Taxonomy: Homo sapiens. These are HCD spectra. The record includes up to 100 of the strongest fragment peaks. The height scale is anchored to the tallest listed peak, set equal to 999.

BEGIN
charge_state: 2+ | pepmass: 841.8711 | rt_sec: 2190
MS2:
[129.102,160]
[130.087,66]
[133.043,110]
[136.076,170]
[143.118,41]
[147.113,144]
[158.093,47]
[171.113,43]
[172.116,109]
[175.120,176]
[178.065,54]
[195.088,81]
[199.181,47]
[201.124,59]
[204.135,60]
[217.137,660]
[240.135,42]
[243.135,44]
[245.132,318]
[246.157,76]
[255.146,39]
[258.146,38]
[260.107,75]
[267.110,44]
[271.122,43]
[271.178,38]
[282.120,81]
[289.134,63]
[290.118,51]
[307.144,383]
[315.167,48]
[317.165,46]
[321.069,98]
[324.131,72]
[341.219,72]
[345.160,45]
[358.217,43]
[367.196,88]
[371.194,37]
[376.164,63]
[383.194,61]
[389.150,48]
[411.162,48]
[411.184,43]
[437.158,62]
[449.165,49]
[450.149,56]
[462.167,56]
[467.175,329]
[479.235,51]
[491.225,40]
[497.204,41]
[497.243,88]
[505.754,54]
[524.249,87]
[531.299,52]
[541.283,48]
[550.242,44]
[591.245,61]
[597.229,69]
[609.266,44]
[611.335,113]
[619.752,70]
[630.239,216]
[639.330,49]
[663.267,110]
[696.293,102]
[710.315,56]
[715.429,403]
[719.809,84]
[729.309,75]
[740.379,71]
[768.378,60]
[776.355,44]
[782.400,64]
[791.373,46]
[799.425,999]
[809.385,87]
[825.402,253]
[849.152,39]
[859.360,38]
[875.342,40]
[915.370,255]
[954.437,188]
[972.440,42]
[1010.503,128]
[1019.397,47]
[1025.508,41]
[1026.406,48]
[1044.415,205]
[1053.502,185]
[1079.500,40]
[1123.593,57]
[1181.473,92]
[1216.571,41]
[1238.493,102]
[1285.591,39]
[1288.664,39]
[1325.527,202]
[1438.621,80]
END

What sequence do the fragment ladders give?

Precursor (2+) at m/z 841.8711: neutral mass 1681.728 Da.

Here is the y series, read from the C-terminus and starting from water plus a proton (19.018):
y1 147.113: +128.095 = K
y2 307.144: +160.031 = C(+57.02)
y3 467.175: +160.031 = C(+57.02)
y4 630.239: +163.064 = Y
y5 729.309: +99.070 = V
y? 915.370: +186.061 = a gap consistent with W, or A + D, or E + G
y? 1044.415: +129.045 = E
y? 1181.473: +137.058 = H
y? 1238.493: +57.020 = G
y? 1325.527: +87.034 = S
y? 1438.621: +113.094 = L/I
Taking the last y ion from MH+ leaves 244.11 = a gap consistent with F + P, or L/I + M

Start at 1.007 (a proton) and follow the b series from the N-terminus:
b2 245.132: +244.125 = a gap consistent with F + P, or L/I + M
b3 358.217: +113.085 = L/I
b? 639.330: +281.113 = a gap, left open
b? 768.378: +129.048 = E
b? 825.402: +57.024 = G
b? 954.437: +129.035 = E
b? 1053.502: +99.065 = V
b? 1216.571: +163.069 = Y
Mass difference, last b ion to MH+ minus H2O: 448.15 = a gap, left open

Partial sequence: <gap 244.125>LSGHEGEVYC[+57.0215]C[+57.0215]K. Each L may be isoleucine.

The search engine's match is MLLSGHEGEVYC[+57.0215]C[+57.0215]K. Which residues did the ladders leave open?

The gap of 244.125 is ML, calculated 244.125.
Its calculated mass is 1681.726 Da, and the precursor gives 1681.728.

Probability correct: 0.99
Labelled peaks:
129.102,y1-H2O
130.087,y1-NH3
133.043,imm(C(cam))
136.076,imm(Y)
147.113,y1
195.088,int. GH
201.124,int. LS
217.137,a2
240.135,int. LSG-H2O
245.132,b2
258.146,int. LSG
267.110,int. HE
282.120,int. SGH
289.134,y2-H2O
290.118,y2-NH3
307.144,y2
321.069,int. C[+57.0215]C[+57.0215]
324.131,int. GHE
358.217,b3
411.162,int. SGHE
449.165,y3-H2O
450.149,y3-NH3
467.175,y3
591.245,y9^2+
611.335,a6
619.752,y10^2+
630.239,y4
639.330,b6
663.267,y11^2+
719.809,y12^2+
729.309,y5
740.379,a7
768.378,b7
776.355,y13^2+
825.402,b8
915.370,y7
954.437,b9
1025.508,a10
1026.406,y8-H2O
1044.415,y8
1053.502,b10
1181.473,y9
1216.571,b11
1238.493,y10
1325.527,y11
1438.621,y12